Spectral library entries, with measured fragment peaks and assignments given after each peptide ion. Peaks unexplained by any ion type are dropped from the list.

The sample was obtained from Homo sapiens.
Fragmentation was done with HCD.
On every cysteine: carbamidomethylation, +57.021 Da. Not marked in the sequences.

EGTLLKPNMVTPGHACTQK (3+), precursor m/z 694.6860
147.113 0.235 = y1
199.107 0.127 = int(TP)
201.124 0.071 = int(VT)
212.103 0.082 = int(PN)
215.139 0.115 = int(TL)
270.108 0.108 = b3-H2O
288.119 0.150 = b3
355.197 0.109 = int(VTPG)
372.675 0.092 = y6 2+
383.192 0.198 = b4-H2O
449.714 0.475 = y8 2+
471.237 0.104 = int(KPNM)
496.276 0.113 = b5-H2O
500.238 0.125 = y9 2+
514.288 0.106 = b5
536.249 0.100 = y4
607.288 0.187 = y5
720.838 0.112 = y13 2+
744.344 0.126 = y6
784.889 0.099 = y14 2+
801.364 0.207 = y7
835.470 0.133 = b8-H2O
853.488 0.105 = b8
898.417 1.000 = y8
984.518 0.254 = b9
999.468 0.405 = y9
1083.588 0.083 = b10
1098.535 0.137 = y10
1184.633 0.075 = b11
Confidence in the match: near certain

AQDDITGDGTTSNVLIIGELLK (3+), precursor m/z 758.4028
101.071 0.127 = immonium Q
102.055 0.063 = immonium E
129.102 0.286 = y1-H2O
130.086 0.154 = y1-NH3
143.117 0.123 = int(IG-CO)
147.112 0.342 = y1
171.112 0.115 = int(IG)
183.076 0.318 = b2-NH3
185.164 0.142 = int(VL-CO)
199.180 0.248 = int(LI-CO)
200.102 0.592 = b2
202.082 0.129 = int(SN)
213.159 0.074 = int(VL)
227.175 0.180 = int(LI)
260.196 0.288 = y2
300.155 0.493 = int(IGE)
315.128 0.163 = b3
344.144 0.165 = int(DDI)
373.281 0.150 = y3
413.237 0.431 = int(IIGE)
430.155 0.314 = b4
502.321 0.073 = y4
543.234 0.252 = b5
559.344 0.801 = y5
644.282 0.129 = b6
672.426 0.841 = y6
785.509 0.863 = y7
816.341 0.133 = b8
898.594 1.000 = y8
997.661 0.191 = y9
1111.714 0.111 = y10
1198.730 0.067 = y11
Confidence in the match: near certain

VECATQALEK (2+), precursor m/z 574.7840
101.072 0.075 = immonium Q
102.056 0.195 = immonium E
129.103 0.386 = y1-H2O
130.087 0.088 = y1-NH3
133.043 0.285 = immonium C(cam)
147.113 0.221 = y1
201.124 0.950 = a2
229.119 0.501 = b2
276.155 0.065 = y2
389.148 0.060 = b3
389.241 0.068 = y3
451.724 0.091 = y8-H2O 2+
460.277 0.213 = y4
460.730 0.075 = y8 2+
461.180 0.056 = int(CATQ)
588.336 0.193 = y5
671.371 0.061 = y6-H2O
689.384 0.512 = y6
760.421 0.451 = y7
920.450 1.000 = y8
1031.483 0.057 = y9-H2O
1049.488 0.085 = y9
Confidence in the match: near certain

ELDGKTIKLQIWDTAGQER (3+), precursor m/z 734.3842
159.092 0.138 = immonium W
175.119 0.198 = y1
215.139 0.445 = a2
242.151 0.114 = int(LQ)
243.135 0.687 = b2
304.162 0.144 = y2
489.244 0.844 = y4
560.284 0.439 = y5
661.328 0.704 = y6
776.358 1.000 = y7
962.430 0.731 = y8
Confidence in the match: very likely